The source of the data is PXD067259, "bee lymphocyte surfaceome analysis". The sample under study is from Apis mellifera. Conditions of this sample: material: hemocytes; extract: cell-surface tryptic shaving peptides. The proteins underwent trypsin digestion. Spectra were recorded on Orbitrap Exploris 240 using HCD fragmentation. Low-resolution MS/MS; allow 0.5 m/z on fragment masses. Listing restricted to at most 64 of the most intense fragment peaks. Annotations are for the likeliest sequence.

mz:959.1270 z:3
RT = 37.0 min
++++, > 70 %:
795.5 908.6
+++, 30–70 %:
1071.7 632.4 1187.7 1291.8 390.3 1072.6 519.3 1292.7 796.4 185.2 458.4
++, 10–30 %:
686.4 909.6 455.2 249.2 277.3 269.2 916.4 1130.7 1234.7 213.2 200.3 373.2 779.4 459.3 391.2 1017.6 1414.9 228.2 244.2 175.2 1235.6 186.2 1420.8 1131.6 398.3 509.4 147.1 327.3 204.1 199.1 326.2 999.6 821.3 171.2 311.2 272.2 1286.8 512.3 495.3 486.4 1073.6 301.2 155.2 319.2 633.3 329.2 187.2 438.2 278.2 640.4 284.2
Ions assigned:
y_1	175.2
y_3	319.2
y_4	390.3
y_5	519.3
y_6	632.4
y_7	795.5
y_8	908.6
y_9	1071.7
y_10	1234.7
y_11	1291.8
y_12	1420.8
b_2	171.2
b_3	272.2
b_4	329.2
b_8	779.4
b_9	916.4
b_10	1017.6
b_11	1130.7
b_12	1187.7
b_17(2+)	821.3
b_4-H2O	311.2
b_10-H2O	999.6
a_3	244.2
y_3-H2O or a_4	301.2
y_7(2+) or a_5	398.3
b_6-H2O or b_10(2+)	509.4
y_6 iso1	633.3
y_8 iso1	909.6
y_9 iso1	1072.6
b_11 iso1	1131.6
y_10 iso1	1235.6
y_11 iso1	1292.7
Sequences that fit:
1. IGTGPTHDHTLGPGNEGYYLYIEASGR, firm, 99%
Modifications: none; Molecular formula: C127H187N35O42; Precursor error: +0.7 ppm; Bonds covered: 19 of 26; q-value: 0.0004